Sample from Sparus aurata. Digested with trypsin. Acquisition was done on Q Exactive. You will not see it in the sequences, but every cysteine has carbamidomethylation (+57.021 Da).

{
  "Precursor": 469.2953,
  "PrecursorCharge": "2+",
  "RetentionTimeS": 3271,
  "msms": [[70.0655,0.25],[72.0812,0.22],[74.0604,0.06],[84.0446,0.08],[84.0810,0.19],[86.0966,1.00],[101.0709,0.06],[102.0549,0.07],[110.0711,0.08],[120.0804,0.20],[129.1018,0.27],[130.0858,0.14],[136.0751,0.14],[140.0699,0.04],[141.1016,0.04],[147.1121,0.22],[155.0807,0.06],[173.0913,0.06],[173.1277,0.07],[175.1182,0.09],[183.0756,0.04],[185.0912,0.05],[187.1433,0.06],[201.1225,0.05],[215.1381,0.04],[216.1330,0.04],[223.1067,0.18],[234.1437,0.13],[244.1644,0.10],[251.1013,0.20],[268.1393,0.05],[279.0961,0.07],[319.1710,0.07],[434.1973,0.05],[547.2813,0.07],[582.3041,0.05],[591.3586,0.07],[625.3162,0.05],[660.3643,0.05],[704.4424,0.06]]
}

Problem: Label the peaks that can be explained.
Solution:
* 147.1121 = y1
* 234.1437 = y2
* 268.1393 = b2
* 591.3586 = b5
* 704.4424 = b6
* 129.1018 = y1-H2O
* 130.0858 = y1-NH3
* 216.1330 = y2-H2O
* 84.0446 = a1
* 173.1277 = internal-LS-CO
* 201.1225 = internal-LS
* 70.0655 = Imm-P
* 84.0810 = Imm-K-NH3
* 86.0966 = Imm-L/I
* 101.0709 = Imm-Q

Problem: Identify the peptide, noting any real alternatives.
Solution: {"[Gln->pyro-Glu]-QRPILLSK": "almost certain"}

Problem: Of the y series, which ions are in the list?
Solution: y1 and y2.

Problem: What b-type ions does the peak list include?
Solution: b2, b5 and b6.

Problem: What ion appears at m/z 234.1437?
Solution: m/z 234.1437 represents y2, namely the last 2 residues (SK), charge 1+.

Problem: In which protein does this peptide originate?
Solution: Hypoxia up-regulated protein 1 (HYOU1, A0A671VD86), residues 866 to 873.